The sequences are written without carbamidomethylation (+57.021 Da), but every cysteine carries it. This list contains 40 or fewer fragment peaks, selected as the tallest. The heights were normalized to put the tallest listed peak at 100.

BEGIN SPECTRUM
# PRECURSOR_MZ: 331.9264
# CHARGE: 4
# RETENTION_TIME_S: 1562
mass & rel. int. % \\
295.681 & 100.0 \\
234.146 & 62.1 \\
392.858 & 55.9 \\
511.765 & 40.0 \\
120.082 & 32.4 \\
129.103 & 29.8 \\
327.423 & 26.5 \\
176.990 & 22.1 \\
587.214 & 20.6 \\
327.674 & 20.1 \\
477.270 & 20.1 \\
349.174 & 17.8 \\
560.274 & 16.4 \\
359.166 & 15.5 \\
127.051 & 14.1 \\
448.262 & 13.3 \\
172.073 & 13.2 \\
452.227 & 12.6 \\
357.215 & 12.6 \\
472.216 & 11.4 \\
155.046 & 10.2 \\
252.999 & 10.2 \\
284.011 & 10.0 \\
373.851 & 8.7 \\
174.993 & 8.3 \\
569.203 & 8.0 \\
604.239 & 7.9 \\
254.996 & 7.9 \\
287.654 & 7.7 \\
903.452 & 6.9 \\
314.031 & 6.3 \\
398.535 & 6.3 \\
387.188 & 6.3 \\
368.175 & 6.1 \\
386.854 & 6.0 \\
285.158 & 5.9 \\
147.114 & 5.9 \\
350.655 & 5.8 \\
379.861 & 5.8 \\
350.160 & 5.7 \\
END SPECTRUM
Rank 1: IGNFSTDIKDSK, probability 99%
Mods: none | Chemical formula: C57H93N15O21 | Precursor error: +7.1 ppm | Share of listed intensity explained: 55% | From protein: Plastin-2 (LCP1, P13796) | Protein positions: 286-297 | Observed mass: 1323.676 Da
Assignments: {"120.08": "imm F", "129.10": "y1-18", "147.11": "y1", "172.07": "int(GN)", "234.15": "y2", "285.16": "b3", "295.68": "y5^2", "327.42": "prec-18^4", "327.67": "prec-18^4 isotope", "349.17": "y3", "357.22": "int(DIK)", "477.27": "y4", "511.77": "y9-18^2"}

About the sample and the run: Sample from Homo sapiens. Proteolysis: trypsin. MS/MS fragmentation: HCD.